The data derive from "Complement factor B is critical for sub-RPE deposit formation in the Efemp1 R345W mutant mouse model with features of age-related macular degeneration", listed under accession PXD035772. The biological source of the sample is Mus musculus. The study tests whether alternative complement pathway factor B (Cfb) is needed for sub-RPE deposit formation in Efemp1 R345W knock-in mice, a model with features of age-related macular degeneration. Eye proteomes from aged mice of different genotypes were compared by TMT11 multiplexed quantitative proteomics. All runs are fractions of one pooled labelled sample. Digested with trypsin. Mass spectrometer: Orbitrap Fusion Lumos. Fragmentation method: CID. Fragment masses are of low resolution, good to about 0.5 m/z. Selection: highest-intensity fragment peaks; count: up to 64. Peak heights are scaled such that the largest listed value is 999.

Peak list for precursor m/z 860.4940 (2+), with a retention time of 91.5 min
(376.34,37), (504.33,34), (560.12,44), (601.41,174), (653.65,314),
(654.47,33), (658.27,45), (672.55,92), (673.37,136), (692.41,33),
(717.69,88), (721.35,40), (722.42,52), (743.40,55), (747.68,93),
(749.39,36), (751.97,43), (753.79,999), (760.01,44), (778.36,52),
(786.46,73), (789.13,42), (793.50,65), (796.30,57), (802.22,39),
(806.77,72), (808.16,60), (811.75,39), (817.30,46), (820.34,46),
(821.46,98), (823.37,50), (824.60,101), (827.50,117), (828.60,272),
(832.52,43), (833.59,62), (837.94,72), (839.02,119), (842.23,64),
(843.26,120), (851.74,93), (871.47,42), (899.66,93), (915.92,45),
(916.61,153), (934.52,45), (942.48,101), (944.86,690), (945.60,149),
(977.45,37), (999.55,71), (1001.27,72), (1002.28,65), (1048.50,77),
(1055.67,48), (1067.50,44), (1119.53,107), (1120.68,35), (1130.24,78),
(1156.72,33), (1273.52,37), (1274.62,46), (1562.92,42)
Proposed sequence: (tmt)-GYNTGVINAPQK(tmt)
ID confidence: secure, 99%
Mods: a TMT 6/10/11-plex tag on the N-terminus and a TMT 6/10/11-plex tag on K12 | Molecular formula: C71[13C]8H128N18[15N]2O22 | Calculated mass: 1718.9721 Da | Share of listed intensity explained: 22% | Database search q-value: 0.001 | Organism: Mus musculus
Interpreted peaks:
| m/z | ion |
|---|---|
| 376.34 | y1 |
| 504.33 | y2 |
| 601.41 | y3 |
| 672.55 | y4 |
| 717.69 | y11^2 |
| 722.42 | b5 |
| 786.46 | y5 |
| 793.50 | a6 |
| 821.46 | b6 |
| 851.74 | precursor-H2O^2 |
| 899.66 | y6 |
| 916.61 | b7-H2O |
| 934.52 | b7 |
| 1048.50 | b8 |
| 1055.67 | y8 |
| 1119.53 | b9 |
| 1120.68 | b9+i |
| 1156.72 | y9 |